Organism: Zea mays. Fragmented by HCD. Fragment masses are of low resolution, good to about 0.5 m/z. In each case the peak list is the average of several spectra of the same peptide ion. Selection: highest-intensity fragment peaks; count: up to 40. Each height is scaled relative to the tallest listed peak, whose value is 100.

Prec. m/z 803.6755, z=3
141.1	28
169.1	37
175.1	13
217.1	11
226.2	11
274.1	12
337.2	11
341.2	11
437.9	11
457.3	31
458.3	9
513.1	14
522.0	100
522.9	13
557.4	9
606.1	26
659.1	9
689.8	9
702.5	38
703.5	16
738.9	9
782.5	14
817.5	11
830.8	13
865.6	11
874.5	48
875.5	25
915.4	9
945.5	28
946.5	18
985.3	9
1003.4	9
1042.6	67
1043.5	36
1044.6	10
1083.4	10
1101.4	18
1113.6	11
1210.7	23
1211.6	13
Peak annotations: 175.1 (y1 +R), 457.3 (y4 +PGK), 702.5 (y7 +GST), 817.5 (y8 +D), 874.5 (y9 +G), 437.9 (y9²⁺), 945.5 (y10 +A), 1042.6 (y11 +P), 522.0 (y11²⁺), 1113.6 (y12 +A), 557.4 (y12²⁺), 1210.7 (y13 +P), 606.1 (y13²⁺), 689.8 (y15²⁺ +PA), 865.6 (y18²⁺ +SPS(ph)), 217.1 (b2 +TD), 274.1 (b3 +G), 1101.4 (b12-H3PO4), 458.3 (y4 isotope), 703.5 (y7 isotope), 875.5 (y9 isotope), 946.5 (y10 isotope), 1043.5 (y11 isotope), 1211.6 (y13 isotope)
Best hit: TDGAAS(ph)PSPS(ph)PAPAPAGDGSTPGKR
Conf.: 0.45
Runners-up: TDGAAS(ph)PS(ph)PSPAPAPAGDGSTPGKR - 0.35; TDGAASPS(ph)PS(ph)PAPAPAGDGSTPGKR - 0.20
Protein's organism: Zea mays